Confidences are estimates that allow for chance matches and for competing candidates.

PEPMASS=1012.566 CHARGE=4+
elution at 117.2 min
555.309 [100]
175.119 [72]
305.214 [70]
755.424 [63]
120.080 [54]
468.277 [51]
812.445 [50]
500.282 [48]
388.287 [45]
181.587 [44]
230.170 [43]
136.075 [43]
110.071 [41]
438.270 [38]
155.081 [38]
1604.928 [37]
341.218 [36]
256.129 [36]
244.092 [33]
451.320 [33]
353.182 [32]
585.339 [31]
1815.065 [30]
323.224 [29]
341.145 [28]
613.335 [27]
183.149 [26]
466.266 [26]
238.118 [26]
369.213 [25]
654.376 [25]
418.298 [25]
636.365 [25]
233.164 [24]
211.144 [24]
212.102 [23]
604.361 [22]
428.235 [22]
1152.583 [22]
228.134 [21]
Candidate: [TMTpro]-YSVTGPGADQPPTGIFIINPISGQLSVTK[TMTpro]PLDR - 90%
Modified residues: a TMTpro tag on the N-terminus and a TMTpro tag on K29; Formula: C171[13C]14H298N42[15N]4O54; Matched intensity: 76%; Backbone bonds with an ion: 10 of 32; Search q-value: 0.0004; Organism: Mus musculus; Residues the ladder does not order: P6-D9, Q10-N19, P20-I21, S22-K29, P30-D32
What each peak is: y1 175.12; y4 500.28; y12 1604.93; y14 1815.07; b1 468.28; b2 555.31; b3 654.38; b4 755.42; b5 812.45; b9 1152.58; b3-H2O 636.37; internal-GP 155.08; internal-PI-CO 183.15; internal-PI 211.14; internal-NP 212.10; internal-IN 228.13; internal-TGP-H2O 238.12; internal-DQ 244.09; internal-TGP 256.13; internal-DQP 341.15; internal-IIN 341.22; internal-PPTG 353.18; internal-PTGI 369.21; internal-IINP 438.27; internal-PPTGI 466.27; internal-PPTGIF 613.34; imm(F) 120.08; imm(Y) 136.08; intact tag 305.21

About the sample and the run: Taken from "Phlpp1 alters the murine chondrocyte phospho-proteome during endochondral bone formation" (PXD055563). The sample was prepared from Mus musculus. enzyme=trypsin. MS/MS acquired on Orbitrap Fusion Lumos.